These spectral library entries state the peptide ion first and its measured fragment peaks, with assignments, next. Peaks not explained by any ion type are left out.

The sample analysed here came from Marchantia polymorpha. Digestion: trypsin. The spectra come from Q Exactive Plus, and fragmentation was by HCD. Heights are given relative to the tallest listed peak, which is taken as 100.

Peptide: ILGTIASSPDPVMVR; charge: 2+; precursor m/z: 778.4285
104.053 3 immonium M
159.076 4 internal GT
175.119 14 y1
187.143 6 internal TI-28
199.180 45 a2
215.138 5 internal TI
227.175 35 b2
254.149 23 internal LGT-18
272.160 17 internal LGT
274.186 6 y2
284.196 11 b3
343.196 9 internal GTIA
357.249 10 a4
367.233 39 b4-18
385.244 27 b4
405.225 4 y3
470.332 8 a5
480.318 11 b5-18
498.326 4 b5
551.354 7 b6-18
601.348 92 y5
638.381 3 b7-18
813.428 53 y7
900.460 33 y8
987.491 74 y9
1058.527 100 y10
1171.613 30 y11
1272.667 6 y12
1329.684 33 y13
Confidence: 99%

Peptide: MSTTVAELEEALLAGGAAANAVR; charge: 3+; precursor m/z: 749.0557
102.055 9 immonium E
104.053 5 immonium M
157.133 8 internal AL-28
175.118 15 y1
185.127 8 internal AL
186.086 8 internal AN
191.084 6 a2
201.086 5 internal AE
201.122 11 internal TV
215.139 10 internal EL-28
243.132 11 internal EL
257.123 5 internal AAN
302.115 6 b3-18
403.162 8 b4-18
459.264 6 y4
530.300 21 y5
601.340 22 y6
672.368 14 y7
729.394 31 y8
786.416 100 y9
857.455 60 y10
970.525 15 y11
1091.476 9 b10
1144.511 8 b11-18
1162.520 14 b11
Confidence: 99%

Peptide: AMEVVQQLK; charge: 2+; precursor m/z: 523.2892
101.071 12 immonium Q
102.055 16 immonium E
104.053 10 immonium M
129.102 62 y1-18
130.086 27 y1-17
147.112 63 y1
175.089 100 a2
203.084 44 b2
260.197 8 y2
332.127 23 b3
356.191 7 internal VQQ
388.254 10 y3
498.300 8 y4-18
499.286 11 y4-17
516.312 20 y4
615.382 43 y5
714.444 32 y6
843.492 60 y7
Confidence: 99%

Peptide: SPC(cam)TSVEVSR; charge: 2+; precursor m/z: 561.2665
102.055 4 immonium E
133.043 62 immonium C(cam)
157.097 69 a2
167.082 4 b2-18
175.119 13 y1
185.092 31 b2
230.095 12 internal PC(cam)-28
234.090 8 internal C(cam)T-28
258.089 15 internal PC(cam)
262.085 8 internal C(cam)T
262.150 12 y2
345.121 19 b3
359.138 6 internal PC(cam)T
361.218 15 y3
380.204 5 y7-18(2+)
428.159 5 b4-18
446.167 6 b4
460.218 7 y8-18(2+)
469.223 9 y8(2+)
490.262 25 y4
508.745 9 y9-18(2+)
517.750 81 y9(2+)
552.260 9 p-18(2+)
589.329 29 y5
676.361 79 y6
759.403 5 y7-18
777.408 100 y7
920.417 5 y8-17
937.439 100 y8
Confidence: 99%

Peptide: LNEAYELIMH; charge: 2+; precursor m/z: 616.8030
102.055 10 immonium E
110.071 19 immonium H
136.075 22 immonium Y
156.077 100 y1
200.139 15 a2
211.107 47 b2-17
215.138 6 internal EL-28
216.097 7 internal NE-28
226.082 9 internal NE-18
228.134 84 b2
235.108 6 internal AY
243.133 10 internal EL
244.092 33 internal NE
269.105 12 y2-18
287.116 81 y2
293.113 18 internal YE
297.118 6 internal NEA-18
315.130 18 internal NEA
339.165 15 b3-18
340.148 26 b3-17
357.176 28 b3
364.149 12 internal EAY
400.200 26 y3
406.197 19 internal YEL
411.186 14 b4-17
477.234 17 internal AYEL
513.284 23 y4
624.315 7 y5-18
642.328 24 y5
805.389 46 y6
876.425 34 y7
987.450 7 y8-18
1005.471 26 y8
1119.506 10 y9
Confidence: 99%